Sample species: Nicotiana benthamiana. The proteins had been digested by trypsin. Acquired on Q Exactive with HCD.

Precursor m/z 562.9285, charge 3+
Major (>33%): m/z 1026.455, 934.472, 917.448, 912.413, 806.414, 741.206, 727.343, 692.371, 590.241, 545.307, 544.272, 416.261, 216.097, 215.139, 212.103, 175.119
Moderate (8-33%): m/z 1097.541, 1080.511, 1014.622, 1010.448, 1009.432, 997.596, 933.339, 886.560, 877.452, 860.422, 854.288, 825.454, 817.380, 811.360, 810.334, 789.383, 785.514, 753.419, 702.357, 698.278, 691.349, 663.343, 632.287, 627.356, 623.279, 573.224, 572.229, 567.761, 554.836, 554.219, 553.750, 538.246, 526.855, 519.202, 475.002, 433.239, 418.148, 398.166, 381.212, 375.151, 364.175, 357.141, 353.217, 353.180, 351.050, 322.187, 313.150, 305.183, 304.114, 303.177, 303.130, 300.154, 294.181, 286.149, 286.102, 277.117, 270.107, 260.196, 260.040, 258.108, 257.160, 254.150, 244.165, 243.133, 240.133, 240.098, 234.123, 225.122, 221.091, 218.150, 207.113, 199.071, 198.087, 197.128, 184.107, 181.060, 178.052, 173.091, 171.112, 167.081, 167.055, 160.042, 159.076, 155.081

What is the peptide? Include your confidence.
SQSDTAYGANFELQR
Estimated probability: 99%

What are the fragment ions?
175.12: y1
303.18: y2
416.26: y3
545.31: y4
692.37: y5
806.41: y6
877.45: y7
934.47: y8
1097.54: y9
216.10: b2
303.13: b3
519.20: b5
590.24: b6
286.15: y2-NH3
789.38: y6-NH3
860.42: y7-NH3
917.45: y8-NH3
1080.51: y9-NH3
727.34: y13-H2O 2+
198.09: b2-H2O
199.07: b2-NH3
286.10: b3-NH3
572.23: b6-H2O
155.08: int(TA-H2O)
173.09: int(TA)
215.14: int(EL-CO)
221.09: int(YG)
225.12: int(EL-H2O)
243.13: int(EL)
277.12: int(FE)
304.11: int(SDT)
375.15: int(SDTA)

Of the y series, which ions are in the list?
y1, y2, y3, y4, y5, y6, y7, y8 and y9.

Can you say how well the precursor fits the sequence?
-0.5 ppm, based on a calculated m/z of 562.9288.

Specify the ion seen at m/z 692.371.
The peak at m/z 692.371 is the ion y5, which here means the last 5 residues (FELQR), charge 1+.

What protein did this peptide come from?
Translocase of chloroplast 159, chloroplastic isoform X1 (LOC104230719, A0A1U7WTH0, Nicotiana sylvestris), residues 1370 to 1384; it is shared, with other genes numbering 3.